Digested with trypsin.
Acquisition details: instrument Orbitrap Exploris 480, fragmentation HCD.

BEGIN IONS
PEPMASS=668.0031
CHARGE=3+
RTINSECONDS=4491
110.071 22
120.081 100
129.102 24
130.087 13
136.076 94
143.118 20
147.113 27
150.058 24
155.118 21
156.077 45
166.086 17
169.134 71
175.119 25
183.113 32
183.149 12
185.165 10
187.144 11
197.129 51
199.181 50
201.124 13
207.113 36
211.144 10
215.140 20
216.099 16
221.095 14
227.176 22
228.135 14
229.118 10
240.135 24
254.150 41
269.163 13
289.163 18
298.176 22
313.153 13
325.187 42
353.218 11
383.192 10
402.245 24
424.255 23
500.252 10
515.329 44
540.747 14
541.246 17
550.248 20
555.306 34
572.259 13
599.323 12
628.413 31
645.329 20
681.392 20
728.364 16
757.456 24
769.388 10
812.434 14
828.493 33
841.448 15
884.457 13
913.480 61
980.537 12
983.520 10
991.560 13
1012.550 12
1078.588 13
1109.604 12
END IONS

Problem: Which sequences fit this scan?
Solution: AYDGTITAMSYAEILLNR
Reliability: 99%

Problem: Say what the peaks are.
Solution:
| m/z | ion |
|---|---|
| 136.08 | immonium Y |
| 515.33 | y4 |
| 207.11 | a2 |
| 828.49 | y7 |
| 628.41 | y5 |
| 175.12 | y1 |
| 402.25 | y3 |
| 757.46 | y6 |
| 289.16 | y2 |
| 884.46 | y16²⁺ |
| 991.56 | y8 |
| 1078.59 | y9 |